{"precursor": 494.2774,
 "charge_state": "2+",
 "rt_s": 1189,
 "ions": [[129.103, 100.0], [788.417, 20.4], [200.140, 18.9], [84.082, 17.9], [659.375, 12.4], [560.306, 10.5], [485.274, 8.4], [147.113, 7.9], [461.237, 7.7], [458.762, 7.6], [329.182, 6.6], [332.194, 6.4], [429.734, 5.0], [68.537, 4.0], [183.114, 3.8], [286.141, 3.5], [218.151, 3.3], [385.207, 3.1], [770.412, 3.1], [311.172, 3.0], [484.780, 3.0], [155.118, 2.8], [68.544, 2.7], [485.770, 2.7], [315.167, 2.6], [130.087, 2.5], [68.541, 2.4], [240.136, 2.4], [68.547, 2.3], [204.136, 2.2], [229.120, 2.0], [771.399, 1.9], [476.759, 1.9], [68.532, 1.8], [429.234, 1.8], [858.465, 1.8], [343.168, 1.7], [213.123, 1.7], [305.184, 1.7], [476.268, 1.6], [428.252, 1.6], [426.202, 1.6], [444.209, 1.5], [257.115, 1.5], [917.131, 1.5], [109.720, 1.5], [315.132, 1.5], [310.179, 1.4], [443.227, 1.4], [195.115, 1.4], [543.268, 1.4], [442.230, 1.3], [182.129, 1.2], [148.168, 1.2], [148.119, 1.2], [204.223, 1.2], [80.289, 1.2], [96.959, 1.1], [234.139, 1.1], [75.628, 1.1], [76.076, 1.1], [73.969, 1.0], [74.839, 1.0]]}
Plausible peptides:
* AKEVVENAK - near certain
PTMs: none
Chemical formula: C42H74N12O15
Theoretical neutral mass: 986.5397 Da
Explained intensity: 78%
Protein: UPF0337 protein SAV1625 (SAV1625, Q99TM4)
Species: Staphylococcus aureus
Neutral mass: 986.540 Da
Peak annotations:
84.082  immonium K-NH3
129.103  y1-H2O+
130.087  y1-NH3+
147.113  y1+
182.129  b2-H2O+
183.114  b2-NH3+
200.140  b2+
218.151  y2+
229.120  internal EV
311.172  b3-H2O+
315.132  internal ENA
315.167  y3-NH3+
329.182  b3+
332.194  y3+
428.252  b4+
442.230  internal VVEN
443.227  y4-H2O+
444.209  y4-NH3+
458.762  y8++
461.237  y4+
485.274  precursor-H2O++
485.770  precursor-NH3++
560.306  y5+
659.375  y6+
770.412  b7+
788.417  y7+

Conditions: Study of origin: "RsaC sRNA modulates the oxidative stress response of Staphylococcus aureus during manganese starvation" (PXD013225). The specimen is from Staphylococcus aureus. For digestion, trypsin was used.